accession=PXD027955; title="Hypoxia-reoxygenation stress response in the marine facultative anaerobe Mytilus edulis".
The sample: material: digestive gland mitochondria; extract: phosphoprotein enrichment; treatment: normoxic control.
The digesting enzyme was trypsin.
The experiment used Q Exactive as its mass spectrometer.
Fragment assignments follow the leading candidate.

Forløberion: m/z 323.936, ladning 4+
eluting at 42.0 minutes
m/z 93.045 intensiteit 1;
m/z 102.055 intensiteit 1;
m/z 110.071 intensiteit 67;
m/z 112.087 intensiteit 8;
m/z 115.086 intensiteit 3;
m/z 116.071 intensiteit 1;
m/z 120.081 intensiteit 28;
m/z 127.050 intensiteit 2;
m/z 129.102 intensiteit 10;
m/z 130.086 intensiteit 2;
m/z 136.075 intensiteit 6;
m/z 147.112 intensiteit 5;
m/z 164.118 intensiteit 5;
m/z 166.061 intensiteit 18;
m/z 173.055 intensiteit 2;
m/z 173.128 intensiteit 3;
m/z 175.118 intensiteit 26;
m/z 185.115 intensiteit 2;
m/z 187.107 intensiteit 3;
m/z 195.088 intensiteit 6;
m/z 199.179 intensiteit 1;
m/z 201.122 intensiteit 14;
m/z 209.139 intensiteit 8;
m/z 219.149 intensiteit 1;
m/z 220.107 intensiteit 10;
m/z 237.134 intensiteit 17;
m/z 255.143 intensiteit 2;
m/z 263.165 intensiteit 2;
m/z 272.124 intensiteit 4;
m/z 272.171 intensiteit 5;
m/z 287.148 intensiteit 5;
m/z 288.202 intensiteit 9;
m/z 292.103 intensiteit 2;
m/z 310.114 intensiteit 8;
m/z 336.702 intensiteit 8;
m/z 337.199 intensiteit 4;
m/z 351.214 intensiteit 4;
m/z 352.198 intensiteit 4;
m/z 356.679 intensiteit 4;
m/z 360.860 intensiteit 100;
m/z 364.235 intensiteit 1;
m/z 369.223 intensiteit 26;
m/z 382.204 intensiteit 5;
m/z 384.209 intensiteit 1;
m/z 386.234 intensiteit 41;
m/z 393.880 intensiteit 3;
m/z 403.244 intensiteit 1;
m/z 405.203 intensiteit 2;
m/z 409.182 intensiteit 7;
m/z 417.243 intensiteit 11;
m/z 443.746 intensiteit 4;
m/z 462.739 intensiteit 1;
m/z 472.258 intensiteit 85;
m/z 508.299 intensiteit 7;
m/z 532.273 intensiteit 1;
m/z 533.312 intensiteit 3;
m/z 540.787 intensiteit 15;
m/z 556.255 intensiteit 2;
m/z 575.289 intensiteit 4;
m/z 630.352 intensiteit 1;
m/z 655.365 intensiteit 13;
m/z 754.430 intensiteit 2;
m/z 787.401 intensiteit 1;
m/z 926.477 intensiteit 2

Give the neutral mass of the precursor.
Mass (neutral) 1291.715 Da, computed as (m/z − 1.00728) × 4.

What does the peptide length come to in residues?
The peptide has 11 residues.

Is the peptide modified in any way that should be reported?
No reportable modification.

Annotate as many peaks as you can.
  175.118 y1 +R
  272.171 y2 +P
  369.223 y3 +P
  185.115 y3²⁺
  263.165 y4²⁺ +R
  336.702 y5²⁺ +F
  386.234 y6²⁺ +V
  443.746 y7²⁺ +D
  472.258 y8²⁺ +G
  540.787 y9²⁺ +H
  360.860 y9³⁺
  393.880 y10³⁺ +V
  255.143 y2-NH3
  351.214 y3-H2O
  352.198 y3-NH3
  508.299 y4-NH3
  655.365 y5-NH3
  754.430 y6-NH3
  926.477 y8-NH3
  532.273 y9-NH3²⁺
  173.055 int GD
  195.088 int HG
  209.139 int VH-CO
  237.134 int VH
  272.124 int GDV
  310.114 int HGD
  403.244 int VFR
  409.182 int VHGD
  110.071 imm(H)
  112.087 imm(R-NH3)
  120.081 imm(F)

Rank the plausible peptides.
LVHGDVFRPPR
Estimated probability: 99%
Other candidates: -